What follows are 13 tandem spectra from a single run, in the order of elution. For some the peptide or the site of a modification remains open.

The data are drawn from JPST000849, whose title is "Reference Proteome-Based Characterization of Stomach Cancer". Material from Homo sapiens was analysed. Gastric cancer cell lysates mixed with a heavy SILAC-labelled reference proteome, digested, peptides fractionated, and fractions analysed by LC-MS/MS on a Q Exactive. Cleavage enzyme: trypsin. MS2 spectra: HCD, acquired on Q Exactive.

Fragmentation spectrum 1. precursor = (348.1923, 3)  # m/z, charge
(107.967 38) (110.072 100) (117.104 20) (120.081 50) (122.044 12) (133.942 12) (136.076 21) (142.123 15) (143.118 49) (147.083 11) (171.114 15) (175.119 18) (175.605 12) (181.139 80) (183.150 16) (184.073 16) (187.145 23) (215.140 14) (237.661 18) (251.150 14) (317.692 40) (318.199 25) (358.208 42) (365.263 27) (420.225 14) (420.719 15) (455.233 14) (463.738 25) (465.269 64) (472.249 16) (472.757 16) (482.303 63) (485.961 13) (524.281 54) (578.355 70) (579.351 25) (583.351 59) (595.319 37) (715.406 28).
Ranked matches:
  VNNHLFHR[+6.0201], 99%
Formula: C40[13C]6H69N17O11
Neutral mass: 1041.555 Da
Peak labels: 110.072: imm H; 120.081: imm F; 181.139: y1; 251.150: internal HL; 318.199: y2; 358.208: y5^2; 463.738: y7-17^2; 465.269: y3; 472.249: y7^2; 578.355: y4; 715.406: y5

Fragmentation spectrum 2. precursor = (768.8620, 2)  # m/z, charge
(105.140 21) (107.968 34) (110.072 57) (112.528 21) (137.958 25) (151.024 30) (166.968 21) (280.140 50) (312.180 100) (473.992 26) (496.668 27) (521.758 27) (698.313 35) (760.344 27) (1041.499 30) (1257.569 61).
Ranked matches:
  AAHSEGNTTAGLDMR[+6.0201], 60%
  other, 40%
Neutral mass: 1535.709 Da
Peak labels: 110.072: imm H; 280.140: b3; 312.180: y2; 760.344: precursor-17^2; 1041.499: y10; 1257.569: y12

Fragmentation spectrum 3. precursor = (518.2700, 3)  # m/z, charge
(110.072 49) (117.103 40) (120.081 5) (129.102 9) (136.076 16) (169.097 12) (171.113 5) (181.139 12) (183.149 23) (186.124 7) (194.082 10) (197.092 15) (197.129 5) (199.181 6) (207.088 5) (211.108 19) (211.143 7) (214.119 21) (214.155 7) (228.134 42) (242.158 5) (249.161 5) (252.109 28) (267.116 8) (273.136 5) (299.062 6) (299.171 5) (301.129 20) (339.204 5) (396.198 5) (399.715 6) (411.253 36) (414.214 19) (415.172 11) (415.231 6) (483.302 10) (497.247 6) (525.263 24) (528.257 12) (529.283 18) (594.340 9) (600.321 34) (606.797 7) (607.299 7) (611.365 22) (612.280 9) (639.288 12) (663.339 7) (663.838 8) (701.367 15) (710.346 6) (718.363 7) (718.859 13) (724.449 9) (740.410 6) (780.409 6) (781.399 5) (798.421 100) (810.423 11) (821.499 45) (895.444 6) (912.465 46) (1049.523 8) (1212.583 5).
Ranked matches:
  VQIYHNPTANSFR[+6.0201], 99%
Formula: C63[13C]6H103N21O20
Neutral mass: 1551.788 Da
Peak labels: 110.072: imm H; 120.081: imm F; 136.076: imm Y; 181.139: y1; 211.108: b2-17; 228.134: b2; 252.109: internal HN; 273.136: internal YH-28; 301.129: internal YH; 399.715: y7^2; 414.214: internal IYH; 415.172: internal YHN; 525.263: y9^2; 528.257: internal IYHN; 529.283: y4; 600.321: y5; 606.797: y10^2; 607.299: y10^2 isotope; 663.339: y11^2; 663.838: y11^2 isotope; 701.367: y6; 718.363: y12-18^2; 718.859: y12-17^2; 780.409: y7-18; 781.399: y7-17; 798.421: y7; 895.444: y8-17; 912.465: y8; 1049.523: y9; 1212.583: y10

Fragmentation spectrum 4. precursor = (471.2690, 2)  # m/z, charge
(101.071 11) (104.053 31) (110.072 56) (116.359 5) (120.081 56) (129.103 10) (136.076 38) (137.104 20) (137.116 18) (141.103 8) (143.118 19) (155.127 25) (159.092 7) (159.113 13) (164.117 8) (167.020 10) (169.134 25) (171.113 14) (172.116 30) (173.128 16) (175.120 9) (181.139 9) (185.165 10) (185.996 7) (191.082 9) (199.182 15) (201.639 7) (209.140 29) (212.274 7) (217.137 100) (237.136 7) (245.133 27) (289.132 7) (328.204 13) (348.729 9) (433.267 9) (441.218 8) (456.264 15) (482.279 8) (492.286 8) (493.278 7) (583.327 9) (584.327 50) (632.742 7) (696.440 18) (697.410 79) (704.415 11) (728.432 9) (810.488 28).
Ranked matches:
  MLIQQFR[+6.0201], 99%
Formula: C36[13C]6H70N12O10S
Neutral mass: 940.523 Da
Peak labels: 101.071: imm Q; 104.053: imm M; 120.081: imm F; 181.139: y1; 217.137: a2; 245.133: b2; 328.204: y2; 456.264: y3; 584.327: y4; 697.410: y5; 810.488: y6

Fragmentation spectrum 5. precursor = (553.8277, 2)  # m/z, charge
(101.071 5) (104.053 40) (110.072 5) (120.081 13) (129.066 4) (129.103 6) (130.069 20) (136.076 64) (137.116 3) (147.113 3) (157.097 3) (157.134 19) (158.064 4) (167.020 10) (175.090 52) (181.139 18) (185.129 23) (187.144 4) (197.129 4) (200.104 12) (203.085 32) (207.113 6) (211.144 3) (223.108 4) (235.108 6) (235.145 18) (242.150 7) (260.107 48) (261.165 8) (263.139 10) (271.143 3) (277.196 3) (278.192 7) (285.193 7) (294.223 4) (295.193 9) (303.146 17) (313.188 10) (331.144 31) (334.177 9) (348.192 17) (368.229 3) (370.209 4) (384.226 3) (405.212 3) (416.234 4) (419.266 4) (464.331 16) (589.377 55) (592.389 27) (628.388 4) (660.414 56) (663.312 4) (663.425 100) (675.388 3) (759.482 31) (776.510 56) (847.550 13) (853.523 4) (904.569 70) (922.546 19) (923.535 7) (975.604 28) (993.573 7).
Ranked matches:
  MAGAIAQGLIR[+6.0201], 99%
Formula: C41[13C]6H85N15O13S
Neutral mass: 1105.641 Da
Peak labels: 101.071: imm Q; 104.053: imm M; 129.066: internal AG; 157.134: internal AI-28; 175.090: a2; 181.139: y1; 185.129: internal AI; 200.104: internal AQ; 203.085: b2; 242.150: internal GAI; 260.107: b3; 277.196: y2-17; 294.223: y2; 313.188: internal IAQ; 331.144: b4; 370.209: internal IAQG; 384.226: internal AIAQ; 464.331: y4; 592.389: y5; 663.425: y6; 759.482: y7-17; 776.510: y7; 847.550: y8; 904.569: y9; 975.604: y10

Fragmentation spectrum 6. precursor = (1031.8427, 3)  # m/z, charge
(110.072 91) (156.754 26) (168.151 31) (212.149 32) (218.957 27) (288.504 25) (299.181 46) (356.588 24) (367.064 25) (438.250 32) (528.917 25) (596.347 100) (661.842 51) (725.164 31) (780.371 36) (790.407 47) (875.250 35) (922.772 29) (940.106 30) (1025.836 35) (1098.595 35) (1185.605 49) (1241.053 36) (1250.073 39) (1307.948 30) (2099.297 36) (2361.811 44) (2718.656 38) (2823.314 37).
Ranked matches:
  AAVSHWQQQSYLDSGIHSGATTTAPSLSGK[+8.0142], 90%
Formula: C127[13C]6H205N37[15N]2O46
Neutral mass: 3092.506 Da
Peak labels: 110.072: imm H; 212.149: y2; 299.181: y3; 596.347: y6; 661.842: y14^2; 780.371: b7; 790.407: y17^2; 1025.836: precursor-18^3; 1098.595: y12; 1185.605: y13; 1241.053: b24-17^2

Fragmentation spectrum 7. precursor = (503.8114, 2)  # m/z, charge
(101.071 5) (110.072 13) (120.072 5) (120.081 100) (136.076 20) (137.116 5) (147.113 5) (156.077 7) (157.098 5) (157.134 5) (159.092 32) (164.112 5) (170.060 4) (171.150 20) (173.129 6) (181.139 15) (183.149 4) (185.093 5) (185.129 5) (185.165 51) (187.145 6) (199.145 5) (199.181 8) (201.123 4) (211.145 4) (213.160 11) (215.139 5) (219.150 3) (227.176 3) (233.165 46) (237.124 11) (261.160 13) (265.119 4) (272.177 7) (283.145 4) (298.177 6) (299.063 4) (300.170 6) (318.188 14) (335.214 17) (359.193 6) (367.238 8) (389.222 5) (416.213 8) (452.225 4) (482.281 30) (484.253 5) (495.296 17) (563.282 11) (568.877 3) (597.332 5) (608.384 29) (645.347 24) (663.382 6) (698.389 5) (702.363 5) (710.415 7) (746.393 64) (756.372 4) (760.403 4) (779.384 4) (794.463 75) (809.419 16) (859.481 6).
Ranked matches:
  VIWLQSVR[+6.0201], 99%
Formula: C41[13C]6H77N13O11
Neutral mass: 1005.608 Da
Peak labels: 101.071: imm Q; 159.092: imm W; 164.112: y1-17; 181.139: y1; 185.165: a2; 213.160: b2; 367.238: y3; 389.222: y6-17^2; 495.296: y4; 608.384: y5; 794.463: y6

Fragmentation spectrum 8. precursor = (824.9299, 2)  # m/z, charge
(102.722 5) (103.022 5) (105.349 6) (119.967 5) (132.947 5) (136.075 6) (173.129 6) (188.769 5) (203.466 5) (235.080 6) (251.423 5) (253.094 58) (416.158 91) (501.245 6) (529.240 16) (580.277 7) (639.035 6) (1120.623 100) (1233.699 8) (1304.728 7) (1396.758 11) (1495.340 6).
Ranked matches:
  DHYIPNTLNPVFGR[+6.0201], 60%
  other, 40%
Neutral mass: 1647.845 Da
Peak labels: 136.075: imm Y; 235.080: b2-18; 253.094: b2; 416.158: b3; 501.245: a4; 529.240: b4; 1120.623: y10; 1233.699: y11; 1396.758: y12

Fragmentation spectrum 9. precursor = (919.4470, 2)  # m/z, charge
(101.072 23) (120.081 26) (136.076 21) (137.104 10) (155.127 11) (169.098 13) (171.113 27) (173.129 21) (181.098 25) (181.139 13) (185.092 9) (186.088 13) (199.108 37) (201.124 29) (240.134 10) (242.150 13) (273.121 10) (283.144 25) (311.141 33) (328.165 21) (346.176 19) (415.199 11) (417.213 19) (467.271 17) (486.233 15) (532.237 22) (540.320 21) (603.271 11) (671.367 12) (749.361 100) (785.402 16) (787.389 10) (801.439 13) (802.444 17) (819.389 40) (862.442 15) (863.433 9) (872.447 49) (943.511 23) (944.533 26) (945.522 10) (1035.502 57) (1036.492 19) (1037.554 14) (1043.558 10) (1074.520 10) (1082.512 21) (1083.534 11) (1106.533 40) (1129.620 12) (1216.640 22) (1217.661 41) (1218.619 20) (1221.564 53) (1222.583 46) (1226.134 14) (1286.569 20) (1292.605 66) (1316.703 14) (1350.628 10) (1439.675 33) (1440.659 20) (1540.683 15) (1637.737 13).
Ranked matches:
  ISPTFADAYSNMGNTLK[+8.0142], 99%
Formula: C74[13C]6H124N18[15N]2O27S
Neutral mass: 1836.879 Da
Peak labels: 120.081: imm F; 136.076: imm Y; 155.127: y1; 173.129: a2; 201.124: b2; 273.121: internal GNT; 328.165: internal PTF-18; 346.176: internal PTF; 417.213: internal PTFA; 532.237: internal PTFAD; 540.320: y5; 671.367: y6; 785.402: y7; 819.389: y15^2; 872.447: y8; 1035.502: y9; 1106.533: y10; 1221.564: y11; 1292.605: y12; 1439.675: y13

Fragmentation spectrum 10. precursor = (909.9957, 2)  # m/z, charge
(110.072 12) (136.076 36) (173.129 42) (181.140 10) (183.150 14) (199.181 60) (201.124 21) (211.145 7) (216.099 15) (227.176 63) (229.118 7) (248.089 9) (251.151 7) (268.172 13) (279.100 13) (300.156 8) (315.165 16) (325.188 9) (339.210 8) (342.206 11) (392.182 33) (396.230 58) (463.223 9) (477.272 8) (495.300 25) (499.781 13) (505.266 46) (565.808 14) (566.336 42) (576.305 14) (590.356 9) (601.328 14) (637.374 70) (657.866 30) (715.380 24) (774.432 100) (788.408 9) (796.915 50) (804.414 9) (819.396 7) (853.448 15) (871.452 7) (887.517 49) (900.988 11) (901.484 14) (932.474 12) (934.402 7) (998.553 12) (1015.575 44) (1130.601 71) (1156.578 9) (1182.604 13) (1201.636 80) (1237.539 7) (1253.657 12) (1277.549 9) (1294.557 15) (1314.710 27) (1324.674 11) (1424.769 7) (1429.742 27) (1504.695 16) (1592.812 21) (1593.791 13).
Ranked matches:
  LLYDLADQLHAAVGASR[+6.0201], 99%
Formula: C74[13C]6H129N23O25
Neutral mass: 1817.977 Da
Peak labels: 110.072: imm H; 136.076: imm Y; 181.140: y1; 199.181: a2; 201.124: internal DL-28; 216.099: internal GAS; 227.176: b2; 229.118: internal DL; 251.151: internal LH; 268.172: y2; 279.100: internal YD; 300.156: internal DLA; 315.165: internal VGAS; 339.210: y3; 392.182: internal LYD; 396.230: y4; 477.272: a4; 495.300: y5; 499.781: y10-17^2; 505.266: b4; 565.808: y11^2; 566.336: y6; 601.328: y12^2; 637.374: y7; 657.866: y13^2; 715.380: y14^2; 774.432: y8; 796.915: y15^2; 804.414: b7; 853.448: y16^2; 887.517: y9; 900.988: precursor-18^2; 901.484: precursor-17^2; 932.474: b8; 998.553: y10-17; 1015.575: y10; 1130.601: y11; 1182.604: b10; 1201.636: y12; 1253.657: b11; 1314.710: y13; 1429.742: y14; 1592.812: y15

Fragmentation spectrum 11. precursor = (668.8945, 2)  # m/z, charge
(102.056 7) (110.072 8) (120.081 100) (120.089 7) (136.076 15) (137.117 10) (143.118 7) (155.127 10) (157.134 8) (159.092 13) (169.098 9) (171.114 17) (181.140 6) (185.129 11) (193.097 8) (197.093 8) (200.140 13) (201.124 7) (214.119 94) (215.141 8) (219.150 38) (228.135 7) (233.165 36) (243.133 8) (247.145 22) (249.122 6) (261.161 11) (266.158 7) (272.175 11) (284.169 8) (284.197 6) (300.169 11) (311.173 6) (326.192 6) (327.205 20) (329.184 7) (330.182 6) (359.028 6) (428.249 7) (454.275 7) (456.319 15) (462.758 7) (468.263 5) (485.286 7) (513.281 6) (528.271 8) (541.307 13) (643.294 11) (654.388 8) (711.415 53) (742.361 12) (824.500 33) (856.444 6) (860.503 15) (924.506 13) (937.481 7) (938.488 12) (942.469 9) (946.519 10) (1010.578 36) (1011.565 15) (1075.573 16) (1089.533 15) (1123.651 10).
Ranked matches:
  VNIWLGLSAVEK[+8.0142], 90%
Formula: C56[13C]6H101N13[15N]2O17
Neutral mass: 1335.774 Da
Peak labels: 102.056: imm E; 137.117: y1-18; 155.127: y1; 159.092: imm W; 197.093: b2-17; 214.119: b2; 266.158: y2-18; 284.169: y2; 284.197: internal LGL; 327.205: b3; 329.184: internal GLSA; 454.275: y4; 485.286: a4; 513.281: b4; 541.307: y5; 654.388: y6; 711.415: y7; 824.500: y8; 1010.578: y9; 1123.651: y10

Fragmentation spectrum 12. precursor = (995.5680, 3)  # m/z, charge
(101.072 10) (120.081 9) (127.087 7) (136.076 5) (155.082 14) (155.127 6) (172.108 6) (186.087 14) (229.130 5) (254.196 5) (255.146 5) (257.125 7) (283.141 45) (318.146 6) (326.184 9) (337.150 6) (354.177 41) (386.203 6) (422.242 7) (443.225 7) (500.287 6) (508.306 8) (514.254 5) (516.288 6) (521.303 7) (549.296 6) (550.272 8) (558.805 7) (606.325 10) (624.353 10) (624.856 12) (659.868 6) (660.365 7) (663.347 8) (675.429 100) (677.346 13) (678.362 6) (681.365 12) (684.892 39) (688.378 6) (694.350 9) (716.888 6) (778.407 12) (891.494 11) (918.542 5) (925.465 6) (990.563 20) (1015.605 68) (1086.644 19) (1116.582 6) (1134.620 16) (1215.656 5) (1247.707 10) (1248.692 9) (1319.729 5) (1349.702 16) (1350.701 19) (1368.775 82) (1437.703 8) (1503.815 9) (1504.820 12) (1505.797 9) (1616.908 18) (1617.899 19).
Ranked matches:
  GPPPSGIATLVSGIAGGAIPGQAPGSVPGPGLVK[+8.0142], 90%
Formula: C128[13C]6H222N34[15N]2O40
Neutral mass: 2983.682 Da
Peak labels: 101.072: imm Q; 127.087: a2; 155.082: b2; 155.127: y1; 186.087: internal GQ; 254.196: y2; 257.125: internal GQA; 283.141: internal PGQ; 354.177: internal PGQA; 422.242: internal PGPGL; 508.306: y11^2; 606.325: b7; 675.429: y7; 684.892: y15^2; 778.407: b9; 891.494: b10; 990.563: b11; 1015.605: y11; 1086.644: y12; 1134.620: b13; 1247.707: b14; 1368.775: y15; 1503.815: b18; 1504.820: b18 isotope; 1616.908: b19; 1617.899: b19 isotope

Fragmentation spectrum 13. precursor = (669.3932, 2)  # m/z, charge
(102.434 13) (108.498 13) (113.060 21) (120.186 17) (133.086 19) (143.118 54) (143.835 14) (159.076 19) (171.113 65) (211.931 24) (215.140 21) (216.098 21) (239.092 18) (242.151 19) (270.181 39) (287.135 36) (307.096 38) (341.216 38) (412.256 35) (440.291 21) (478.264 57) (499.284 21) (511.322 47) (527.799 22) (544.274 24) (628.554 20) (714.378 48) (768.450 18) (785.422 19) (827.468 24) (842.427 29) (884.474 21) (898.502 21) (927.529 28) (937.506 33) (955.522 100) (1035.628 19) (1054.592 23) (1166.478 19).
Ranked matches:
  GLVAVLLYWDGK[+4.0251], 50%
  other, 50%
Neutral mass: 1336.772 Da
Peak labels: 143.118: a2; 171.113: b2; 270.181: b3; 341.216: b4; 440.291: b5; 499.284: y8^2; 785.422: y6; 898.502: y7